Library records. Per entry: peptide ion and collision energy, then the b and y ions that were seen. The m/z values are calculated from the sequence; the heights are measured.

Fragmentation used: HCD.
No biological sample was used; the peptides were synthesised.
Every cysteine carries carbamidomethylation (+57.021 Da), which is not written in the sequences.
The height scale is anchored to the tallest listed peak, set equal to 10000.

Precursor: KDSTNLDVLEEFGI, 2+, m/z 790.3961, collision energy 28
(132.1019) 2076 = y_1
(189.1234) 7363 = y_2
(244.1292) 450 = b_2
(331.1612) 324 = b_3
(336.1918) 8896 = y_3
(387.6851) 281 = b_7(2+)
(432.2089) 432 = b_4
(437.2193) 1469 = b_8(2+)
(465.2344) 1511 = y_4
(493.7613) 1479 = b_9(2+)
(546.2518) 667 = b_5
(558.2826) 3787 = b_10(2+)
(594.2770) 1196 = y_5
(622.8039) 2754 = b_11(2+)
(659.3359) 3481 = b_6
(696.3381) 388 = b_12(2+)
(707.3610) 1525 = y_6
(724.8488) 450 = b_13(2+)
(774.3629) 3433 = b_7
(806.4294) 321 = y_7
(873.4312) 8789 = b_8
(921.4564) 196 = y_8
(986.5153) 6904 = b_9
(1034.5404) 98 = y_9
(1115.5579) 5991 = b_10
(1244.6005) 10000 = b_11
(1391.6689) 796 = b_12
(1448.6903) 456 = b_13

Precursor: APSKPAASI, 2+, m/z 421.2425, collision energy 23
(132.1019) 1340 = y_1
(169.0972) 1200 = b_2
(219.1339) 1648 = y_2
(256.1292) 111 = b_3
(276.6606) 28 = b_6(2+)
(290.1711) 99 = y_3
(312.1792) 114 = b_7(2+)
(337.1976) 61 = y_7(2+)
(355.6952) 663 = b_8(2+)
(384.2242) 210 = b_4
(385.7240) 10000 = y_8(2+)
(458.2609) 566 = y_5
(481.2769) 40 = b_5
(552.3140) 375 = b_6
(586.3559) 278 = y_6
(623.3511) 1670 = b_7
(673.3879) 3567 = y_7
(710.3832) 2362 = b_8
(770.4407) 944 = y_8

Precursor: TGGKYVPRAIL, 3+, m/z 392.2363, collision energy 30
(132.1019) 2856 = y_1
(159.0764) 1058 = b_2
(216.0979) 166 = b_3
(245.1860) 123 = y_2
(254.1317) 37 = b_5(2+)
(285.1921) 482 = y_5(2+)
(344.1928) 968 = b_4
(352.1923) 29 = b_7(2+)
(430.2429) 2683 = b_8(2+)
(465.7614) 2476 = b_9(2+)
(472.3242) 472 = y_4
(480.3055) 83 = y_8(2+)
(507.2562) 1686 = b_5
(508.8162) 1757 = y_9(2+)
(522.3035) 1145 = b_10(2+)
(537.3269) 615 = y_10(2+)
(569.3770) 10000 = y_5
(606.3246) 509 = b_6
(668.4454) 828 = y_6
(831.5087) 1145 = y_7
(859.4785) 53 = b_8
(930.5156) 262 = b_9

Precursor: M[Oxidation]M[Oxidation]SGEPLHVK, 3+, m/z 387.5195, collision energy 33
(147.1128) 3196 = y_1
(192.1237) 2377 = y_3(2+)
(246.1812) 4243 = y_2
(248.6657) 85 = y_4(2+)
(295.0781) 4167 = b_2
(297.1921) 8208 = y_5(2+)
(382.1101) 1066 = b_3
(383.2401) 10000 = y_3
(390.2242) 326 = y_7(2+)
(433.7402) 412 = y_8(2+)
(439.1316) 2751 = b_4
(496.3242) 4355 = y_4
(568.1741) 3176 = b_5
(593.3770) 9194 = y_5
(665.2269) 102 = b_6
(722.4196) 206 = y_6
(778.3110) 159 = b_7
(779.4410) 548 = y_7
(866.4730) 183 = y_8

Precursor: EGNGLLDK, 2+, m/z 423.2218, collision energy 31
(147.1128) 7456 = y_1
(187.0713) 499 = b_2
(262.1397) 10000 = y_2
(375.2238) 7876 = y_3
(488.3079) 1323 = y_4
(545.3293) 3362 = y_5
(659.3723) 917 = y_6
(716.3937) 978 = y_7

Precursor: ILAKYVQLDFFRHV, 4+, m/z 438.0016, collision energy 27
(118.0863) 1237 = y_1
(227.1754) 1826 = b_2
(255.1452) 1005 = y_2
(353.1952) 3794 = y_5(2+)
(408.7525) 388 = b_7(2+)
(410.7086) 1186 = y_6(2+)
(411.2463) 993 = y_3
(467.2507) 1785 = y_7(2+)
(484.5980) 3093 = y_11(3+)
(508.2770) 8481 = y_12(3+)
(531.2800) 2646 = y_8(2+)
(545.9717) 10000 = y_13(3+)
(558.3147) 3247 = y_4
(580.8142) 3081 = y_9(2+)
(662.3458) 9849 = y_10(2+)
(705.3831) 3772 = y_5
(726.3933) 4902 = y_11(2+)
(747.9270) 456 = b_12(2+)
(761.9119) 2974 = y_12(2+)
(818.4539) 1033 = y_13(2+)
(820.4100) 4707 = y_6
(933.4941) 3491 = y_7
(1061.5527) 1244 = y_8

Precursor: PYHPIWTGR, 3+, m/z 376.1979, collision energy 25
(167.0977) 58 = y_3(2+)
(175.1190) 374 = y_1
(199.5948) 229 = b_3(2+)
(232.1404) 526 = y_2
(248.1212) 108 = b_4(2+)
(260.1373) 260 = y_4(2+)
(261.1234) 101 = b_2
(304.6632) 560 = b_5(2+)
(333.1881) 2913 = y_3
(365.2057) 2147 = y_6(2+)
(397.7029) 236 = b_6(2+)
(398.1823) 2903 = b_3
(433.7352) 284 = y_7(2+)
(495.2350) 397 = b_4
(515.2668) 739 = y_8(2+)
(519.2674) 10000 = y_4
(608.3191) 806 = b_5
(632.3515) 838 = y_5
(729.4042) 1965 = y_6
(794.3984) 69 = b_6

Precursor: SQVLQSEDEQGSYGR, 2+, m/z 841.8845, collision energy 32
(175.1190) 305 = y_1
(216.0979) 10000 = b_2
(232.1404) 746 = y_2
(315.1663) 6172 = b_3
(395.2037) 623 = y_3
(428.2504) 1044 = b_4
(482.2358) 414 = y_4
(539.2573) 1381 = y_5
(556.3090) 183 = b_5
(628.2629) 188 = y_11(2+)
(643.3409) 78 = b_6
(667.3158) 1070 = y_6
(684.8049) 69 = y_12(2+)
(796.3584) 1561 = y_7
(911.3854) 1526 = y_8
(1040.4280) 1499 = y_9
(1127.4600) 5757 = y_10
(1255.5186) 3340 = y_11
(1368.6027) 3359 = y_12
(1467.6710) 1144 = y_13